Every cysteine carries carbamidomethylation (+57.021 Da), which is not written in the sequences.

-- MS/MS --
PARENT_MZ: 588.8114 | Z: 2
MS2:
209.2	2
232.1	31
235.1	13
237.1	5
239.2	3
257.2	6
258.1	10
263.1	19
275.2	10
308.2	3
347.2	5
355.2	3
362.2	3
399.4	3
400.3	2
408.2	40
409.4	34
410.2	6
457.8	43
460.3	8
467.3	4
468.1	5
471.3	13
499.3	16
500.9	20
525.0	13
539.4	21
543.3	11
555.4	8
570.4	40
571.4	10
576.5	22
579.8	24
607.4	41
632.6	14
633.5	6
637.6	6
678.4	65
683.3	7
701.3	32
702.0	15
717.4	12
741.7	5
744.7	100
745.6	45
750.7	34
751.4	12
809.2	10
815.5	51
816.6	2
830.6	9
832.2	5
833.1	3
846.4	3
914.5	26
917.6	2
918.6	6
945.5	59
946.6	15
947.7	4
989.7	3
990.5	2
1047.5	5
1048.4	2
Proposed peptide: VYVHAFLDGR [99%]
Mass error: -0.4 ppm
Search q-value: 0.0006
Protein: 2,3-bisphosphoglycerate-independent phosphoglycerate mutase (gpmI, P64269)
Protein positions: 144-153
Residues the ladder does not order: G9-R10
Interpreted peaks:
232.1	y2+
235.1	a2+
263.1	b2+
347.2	y3+
362.2	b3+
408.2	y7++
457.8	y8++
460.3	y4+
471.3	a4+
499.3	b4+
539.4	y9++
570.4	b5+
571.4	b5+ isotope
579.8	precursor-H2O++
607.4	y5+
678.4	y6+
717.4	b6+
815.5	y7+
816.6	y7+ isotope
830.6	b7+
914.5	y8+
945.5	b8+
946.6	b8+ isotope

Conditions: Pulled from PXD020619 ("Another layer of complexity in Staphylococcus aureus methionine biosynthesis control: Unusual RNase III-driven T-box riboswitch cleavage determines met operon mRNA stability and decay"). The sample was prepared from Staphylococcus aureus subsp. aureus str. Newman. Conditions of this sample: strain: Newman; material: cells; medium: chemically defined medium without methionine; treatment: methionine addition after methionine deprivation; dose: 10 mM methionine. Digestion of the proteins employed trypsin. Expect fragment mass errors of up to 0.5 m/z.